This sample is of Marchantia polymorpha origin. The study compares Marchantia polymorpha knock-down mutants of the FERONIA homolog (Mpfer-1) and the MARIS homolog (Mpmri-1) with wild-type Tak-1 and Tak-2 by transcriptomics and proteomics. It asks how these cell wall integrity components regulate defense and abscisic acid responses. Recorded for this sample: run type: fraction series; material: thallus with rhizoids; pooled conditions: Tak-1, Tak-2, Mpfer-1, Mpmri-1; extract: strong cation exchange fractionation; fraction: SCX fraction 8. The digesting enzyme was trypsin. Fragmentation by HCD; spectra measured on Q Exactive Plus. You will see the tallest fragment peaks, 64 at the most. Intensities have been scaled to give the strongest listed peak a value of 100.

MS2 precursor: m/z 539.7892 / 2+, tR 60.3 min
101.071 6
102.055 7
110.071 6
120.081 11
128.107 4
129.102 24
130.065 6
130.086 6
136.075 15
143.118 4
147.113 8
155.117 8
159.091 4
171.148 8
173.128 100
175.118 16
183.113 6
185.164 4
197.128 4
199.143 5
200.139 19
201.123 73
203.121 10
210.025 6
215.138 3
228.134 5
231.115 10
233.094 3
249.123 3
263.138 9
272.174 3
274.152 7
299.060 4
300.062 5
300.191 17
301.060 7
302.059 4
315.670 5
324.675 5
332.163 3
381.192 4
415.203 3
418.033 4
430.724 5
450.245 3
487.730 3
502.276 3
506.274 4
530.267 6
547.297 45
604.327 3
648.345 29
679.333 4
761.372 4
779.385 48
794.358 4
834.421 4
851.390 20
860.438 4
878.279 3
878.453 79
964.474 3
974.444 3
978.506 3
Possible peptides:
1. TVVMTPGFAR 0.99
Calculated mass: 1077.5641 Da
Precursor mass error: -0.2 ppm
Species: Marchantia polymorpha
Stretches of unproven order: T1-V2, G7-A9
Peak assignments:
101.071 6 unknown
102.055 7 unknown
110.071 6 unknown
120.081 11 imm. F
128.107 4 unknown
129.102 24 unknown
130.065 6 unknown
130.086 6 unknown
136.075 15 unknown
143.118 4 unknown
147.113 8 unknown
155.117 8 unknown
159.091 4 unknown
171.148 8 internal VV-28
173.128 100 a2
175.118 16 y1
183.113 6 b2-18
185.164 4 unknown
197.128 4 unknown
199.143 5 internal VV
200.139 19 unknown
201.123 73 b2
203.121 10 internal VM-28
210.025 6 unknown
215.138 3 unknown
228.134 5 unknown
231.115 10 internal VM
233.094 3 internal MT
249.123 3 unknown
263.138 9 unknown
272.174 3 unknown
274.152 7 y5(2+)
299.060 4 unknown
300.062 5 unknown
300.191 17 b3
301.060 7 unknown
302.059 4 unknown
315.670 5 y6-18(2+)
324.675 5 y6(2+)
332.163 3 internal VMT
381.192 4 y7-18(2+)
415.203 3 unknown
418.033 4 unknown
430.724 5 y8-18(2+)
450.245 3 y4
487.730 3 unknown
502.276 3 unknown
506.274 4 unknown
530.267 6 y5-17
547.297 45 y5
604.327 3 unknown
648.345 29 y6
679.333 4 unknown
761.372 4 y7-18
779.385 48 y7
794.358 4 unknown
834.421 4 unknown
851.390 20 unknown
860.438 4 y8-18
878.279 3 unknown
878.453 79 y8
964.474 3 unknown
974.444 3 unknown
978.506 3 unknown